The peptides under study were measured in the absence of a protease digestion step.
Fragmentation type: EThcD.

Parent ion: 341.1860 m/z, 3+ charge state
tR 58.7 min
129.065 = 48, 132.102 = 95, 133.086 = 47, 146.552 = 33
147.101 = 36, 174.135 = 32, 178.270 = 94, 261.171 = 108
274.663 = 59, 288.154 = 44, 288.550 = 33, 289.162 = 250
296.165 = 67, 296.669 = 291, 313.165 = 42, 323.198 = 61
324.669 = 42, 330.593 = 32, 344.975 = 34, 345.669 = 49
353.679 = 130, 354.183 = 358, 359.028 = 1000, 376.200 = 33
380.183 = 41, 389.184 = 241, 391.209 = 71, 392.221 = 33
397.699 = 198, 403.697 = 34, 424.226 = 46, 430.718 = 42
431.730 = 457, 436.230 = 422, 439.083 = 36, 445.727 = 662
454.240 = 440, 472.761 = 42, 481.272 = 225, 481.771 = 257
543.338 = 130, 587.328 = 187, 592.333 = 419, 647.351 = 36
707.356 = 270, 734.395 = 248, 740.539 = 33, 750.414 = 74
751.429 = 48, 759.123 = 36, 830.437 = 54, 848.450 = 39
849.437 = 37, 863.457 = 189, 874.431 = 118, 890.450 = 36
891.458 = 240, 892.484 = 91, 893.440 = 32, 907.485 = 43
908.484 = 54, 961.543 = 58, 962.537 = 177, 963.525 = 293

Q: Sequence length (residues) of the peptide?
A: A total of 8 residues.

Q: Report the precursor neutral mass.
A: 1020.536 Da, obtained as 3 × (m/z − 1.00728).

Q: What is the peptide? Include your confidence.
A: DRFRDSIL
Assignment confidence: confident, 99%
Runners-up: none in contention

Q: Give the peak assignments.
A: y1 = 132.102 | b4^2+ = 288.154 | c2 = 289.162 | c4^2+ = 296.669 | b5^2+ = 345.669 | c5^2+ = 354.183 | b6-H2O^2+ = 380.183 | b6^2+ = 389.184 | a3 = 391.209 | c6^2+ = 397.699 | c3 = 436.230 | b7^2+ = 445.727 | c7^2+ = 454.240 | z5 = 587.328 | c4 = 592.333 | c5 = 707.356 | z6 = 734.395 | y6 = 750.414 | b7 = 890.450